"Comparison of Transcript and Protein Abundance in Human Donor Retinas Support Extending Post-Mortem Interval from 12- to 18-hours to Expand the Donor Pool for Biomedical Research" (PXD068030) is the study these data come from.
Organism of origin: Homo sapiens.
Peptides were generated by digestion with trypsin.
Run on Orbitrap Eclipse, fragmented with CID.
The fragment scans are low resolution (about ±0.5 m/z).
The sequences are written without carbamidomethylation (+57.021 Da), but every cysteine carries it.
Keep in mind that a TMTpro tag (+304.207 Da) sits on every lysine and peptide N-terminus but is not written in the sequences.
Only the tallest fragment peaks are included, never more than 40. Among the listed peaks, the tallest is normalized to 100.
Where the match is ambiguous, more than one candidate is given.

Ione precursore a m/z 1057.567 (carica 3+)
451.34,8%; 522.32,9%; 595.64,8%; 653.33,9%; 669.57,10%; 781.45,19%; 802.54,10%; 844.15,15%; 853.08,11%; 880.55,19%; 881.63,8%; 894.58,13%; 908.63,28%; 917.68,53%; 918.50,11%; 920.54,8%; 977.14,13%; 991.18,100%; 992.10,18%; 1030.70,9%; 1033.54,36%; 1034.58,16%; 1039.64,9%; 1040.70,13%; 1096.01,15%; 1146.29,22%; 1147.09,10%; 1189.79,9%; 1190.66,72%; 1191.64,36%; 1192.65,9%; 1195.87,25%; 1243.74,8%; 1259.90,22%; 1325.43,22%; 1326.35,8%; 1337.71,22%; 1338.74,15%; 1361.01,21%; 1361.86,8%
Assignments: 451.34: y1; 522.32: y2; 653.33: y3; 781.45: y4; 880.55: y5; 1190.66: y8; 1337.71: y9; 669.57: y9^2; 920.54: b5; 1033.54: b6; 1243.74: b8; 802.54: b11^2; 853.08: b12^2; 917.68: b13^2; 991.18: b14^2; 1039.64: b15^2; 1146.29: b17^2; 1195.87: b18^2; 1259.90: b19^2; 1325.43: b20^2; 1361.01: b21^2; 844.15: b12-H2O^2; 908.63: b13-H2O^2; 1030.70: b15-H2O^2; 881.63: y5 iso1; 1034.58: b6 iso1; 1191.64: y8 iso1; 1338.74: y9 iso1
Assignment: TYHDVIPISCLTEFPNVVQMAK
ID confidence: 99%
Mods: only the fixed ones
Elemental formula: C131[13C]14H230N30[15N]4O40S2
Calculated mass: 3169.6801 Da
Backbone bonds with an ion: 13 of 21
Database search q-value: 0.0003
Source protein: Rap1 GTPase-activating protein 1 (RAP1GAP, P47736)
Position in protein: 137-158
Protein's organism: Homo sapiens
Residues whose order the peaks leave open: T1-V5, P7-I8, S9-L11, N16-V17